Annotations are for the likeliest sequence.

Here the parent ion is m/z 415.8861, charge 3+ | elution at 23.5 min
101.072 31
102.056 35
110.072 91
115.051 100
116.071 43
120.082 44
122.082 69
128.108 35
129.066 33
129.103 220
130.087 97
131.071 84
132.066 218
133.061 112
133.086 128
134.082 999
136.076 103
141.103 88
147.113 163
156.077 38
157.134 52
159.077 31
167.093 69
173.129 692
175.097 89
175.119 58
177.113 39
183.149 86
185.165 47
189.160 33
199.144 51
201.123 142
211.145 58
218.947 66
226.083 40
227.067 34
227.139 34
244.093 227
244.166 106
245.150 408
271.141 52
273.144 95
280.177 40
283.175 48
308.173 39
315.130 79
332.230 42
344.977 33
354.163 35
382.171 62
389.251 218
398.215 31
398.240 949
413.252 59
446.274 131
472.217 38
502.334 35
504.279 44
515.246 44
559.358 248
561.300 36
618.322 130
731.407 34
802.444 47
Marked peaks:
y1 +K 147.11
y2 +K[GG] 389.25
y3 +D 504.28
y4 +N 618.32
y5 +I 731.41
y6 +A 802.44
b2 +SL 201.12
b5 +DQA 515.25
y1-H2O 129.10
y1-NH3 130.09
a2 173.13
internal DQA 315.13
internal NDK[GG] 472.22
imm. Q 101.07
Peptide matches: {"SLDQAINDK[GG]K": "high"}
Formula: C51H88N16O20
Bonds covered: 7 of 9
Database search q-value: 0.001
From protein: Structural maintenance of chromosomes protein 3 (SMC3, Q9UQE7)
Neutral mass: 1244.636 Da
Order taken from the database: S1-L2, D3-Q4

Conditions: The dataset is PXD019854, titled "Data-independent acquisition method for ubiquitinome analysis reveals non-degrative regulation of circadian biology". The sample derives from Homo sapiens. Recorded for this sample: strain: U2OS; material: cells; treatment: MG132 (proteasome inhibitor); dose: 10 µM; time: 4 h; medium: DMEM with 10% fetal bovine serum; extract: diGly (K-ε-GG) antibody enrichment; fraction: pool P1. The sample was digested using trypsin. The fragmentation method was HCD, and the measurements were made on Q Exactive.